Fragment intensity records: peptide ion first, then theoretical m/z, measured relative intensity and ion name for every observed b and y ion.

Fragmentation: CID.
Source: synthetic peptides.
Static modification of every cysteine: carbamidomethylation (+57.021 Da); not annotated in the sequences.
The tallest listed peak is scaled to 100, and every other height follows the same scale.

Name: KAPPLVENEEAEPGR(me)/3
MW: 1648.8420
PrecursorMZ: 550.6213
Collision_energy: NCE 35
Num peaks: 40
172.108 3 y3++
189.135 2 y1
200.139 7 b2
236.629 2 y4++
246.156 2 y2
272.148 3 y5++
297.192 1 b3
303.702 2 b6++
336.669 6 y6++
343.209 100 y3
368.224 5 b7++
401.190 5 y7++
425.245 5 b8++
458.212 13 y8++
472.251 60 y4
489.766 55 b9++
507.329 10 b5
522.733 23 y9++
543.289 69 y5
554.288 1 b10++
572.267 8 y10++
589.806 36 b11++
606.397 31 b6
628.810 1 y11++
654.328 71 b12++
672.331 40 y6
677.336 3 y12++
702.854 2 b13++
725.862 36 y13++
731.365 1 b14++
735.440 16 b7
761.381 3 y14++
801.374 7 y7
849.483 6 b8
915.417 3 y8
978.525 8 b9
1044.459 2 y9
1107.568 3 b10
1178.605 2 b11
1307.648 2 b12

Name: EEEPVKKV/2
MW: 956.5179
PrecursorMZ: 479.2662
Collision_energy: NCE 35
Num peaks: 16
237.176 1 y4++
246.181 24 y2
259.092 19 b2
285.702 37 y5++
350.224 28 y6++
374.276 28 y3
388.135 23 b3
414.745 29 y7++
420.727 92 b7++
473.345 8 y4
570.397 100 y5
584.256 14 b5
699.440 38 y6
712.351 4 b6
828.483 1 y7
840.446 25 b7

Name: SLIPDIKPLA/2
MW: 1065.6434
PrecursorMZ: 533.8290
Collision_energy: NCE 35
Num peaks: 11
201.123 17 b2
300.192 1 y3
314.207 34 b3
377.229 27 y7++
428.287 2 y4
433.771 20 y8++
489.305 2 b9++
541.371 1 y5
639.371 3 b6
753.451 100 y7
866.535 3 y8

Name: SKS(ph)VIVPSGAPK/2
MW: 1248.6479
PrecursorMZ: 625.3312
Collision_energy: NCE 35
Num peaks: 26
216.134 19 b2
244.166 6 y2
315.203 6 y3
328.192 2 y7++
347.680 2 b6++
372.224 4 y4
383.133 2 b3
384.734 14 y8++
439.723 2 b8++
459.256 4 y5
468.234 3 b9++
482.201 4 b4
503.752 6 b10++
517.768 3 y10++
552.278 6 b11++
556.309 100 y6
581.815 8 y11++
595.285 17 b5
655.377 47 y7
694.354 29 b6
768.461 42 y8
867.530 16 y9
878.438 2 b8
1006.497 9 b10
1034.528 12 y10
1103.550 14 b11

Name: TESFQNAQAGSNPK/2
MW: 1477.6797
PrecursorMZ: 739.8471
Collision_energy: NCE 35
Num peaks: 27
231.098 12 b2
244.166 24 y2
318.130 9 b3
358.208 27 y3
443.723 2 y9++
445.241 17 y4
465.198 5 b4
502.262 80 y5
507.752 16 y10++
573.299 100 y6
581.286 15 y11++
593.257 17 b5
624.802 97 y12++
689.323 16 y13++
701.358 88 y7
707.299 21 b6
772.395 64 y8
778.337 18 b7
886.438 100 y9
906.395 16 b8
977.432 20 b9
1014.496 54 y10
1034.454 6 b10
1121.486 14 b11
1161.565 16 y11
1235.529 27 b12
1248.597 30 y12

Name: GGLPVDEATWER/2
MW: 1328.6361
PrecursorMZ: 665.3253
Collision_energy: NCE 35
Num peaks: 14
304.162 2 y2
424.255 2 b5
490.241 4 y3
539.282 1 b6
551.762 100 y9++
591.289 5 y4
608.304 3 y10++
739.362 2 b8
791.368 4 y6
840.410 2 b9
906.395 7 y7
1005.464 2 y8
1026.489 1 b10
1102.516 9 y9

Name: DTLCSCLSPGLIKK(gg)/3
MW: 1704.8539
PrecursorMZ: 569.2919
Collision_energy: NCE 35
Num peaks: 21
217.082 5 b2
261.156 4 y1
330.166 3 b3
385.250 100 y6++
389.251 7 y2
428.766 21 y7++
485.308 4 y8++
490.197 7 b4
502.335 14 y3
608.840 29 y10++
615.419 3 y4
672.440 10 y5
688.855 60 y11++
723.360 3 b13++
737.259 6 b6
745.397 31 y12++
769.493 34 y6
850.343 9 b7
856.525 3 y7
937.375 17 b8
1091.450 1 b10

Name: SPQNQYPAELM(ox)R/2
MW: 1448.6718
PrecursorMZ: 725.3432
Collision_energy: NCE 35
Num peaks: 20
313.151 2 b3
322.154 4 y2
427.194 10 b4
435.238 16 y3
555.252 33 b5
564.281 10 y4
633.301 18 y10++
635.318 7 y5
681.827 21 y11++
718.315 9 b6
732.371 100 y6
815.368 1 b7
886.405 3 b8
895.434 82 y7
1015.448 7 b9
1023.493 21 y8
1128.532 3 b10
1137.536 26 y9
1265.594 6 y10
1275.567 3 b11